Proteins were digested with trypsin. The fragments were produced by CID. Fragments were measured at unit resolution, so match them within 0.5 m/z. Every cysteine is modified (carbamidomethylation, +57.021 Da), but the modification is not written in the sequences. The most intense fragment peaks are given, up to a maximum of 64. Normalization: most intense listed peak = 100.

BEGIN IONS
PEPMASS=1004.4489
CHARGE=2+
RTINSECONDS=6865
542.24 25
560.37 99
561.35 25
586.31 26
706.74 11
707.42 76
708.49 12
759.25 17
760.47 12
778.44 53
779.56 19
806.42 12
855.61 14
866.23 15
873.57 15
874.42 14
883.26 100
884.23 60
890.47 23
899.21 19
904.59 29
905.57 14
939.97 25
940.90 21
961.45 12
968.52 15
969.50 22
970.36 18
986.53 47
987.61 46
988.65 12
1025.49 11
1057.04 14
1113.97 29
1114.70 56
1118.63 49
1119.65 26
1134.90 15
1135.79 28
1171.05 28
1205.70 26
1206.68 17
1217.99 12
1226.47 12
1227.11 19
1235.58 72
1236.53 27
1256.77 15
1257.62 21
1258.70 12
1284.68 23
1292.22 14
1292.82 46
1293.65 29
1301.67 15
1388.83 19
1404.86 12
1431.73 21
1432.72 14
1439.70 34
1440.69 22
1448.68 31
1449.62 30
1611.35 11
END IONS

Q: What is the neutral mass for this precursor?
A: The m/z less the proton mass (1.00728), all multiplied by 2, is 2006.883 Da.

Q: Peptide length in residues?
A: Residue count: 16.

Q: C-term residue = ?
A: R, arginine.

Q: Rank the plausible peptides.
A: YNYQFSSNPEAFPFMR(+10.01)
Conf.: confident

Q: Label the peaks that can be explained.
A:
560.37,y4
707.42,y5
778.44,y6
1118.63,y9
1205.70,y10
1292.82,y11
1439.70,y12
866.23,y14 2+
890.47,b7
1301.67,b11
1448.68,b12
1284.68,b11-NH3
1431.73,b12-NH3
986.53,b8-H2O or y8-H2O
561.35,y4 iso1
708.49,y5 iso1
779.56,y6 iso1
1119.65,y9 iso1
1206.68,y10 iso1
1293.65,y11 iso1
1432.72,b12-NH3 iso1
1440.69,y12 iso1
1449.62,b12 iso1

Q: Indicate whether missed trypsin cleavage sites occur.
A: No, none.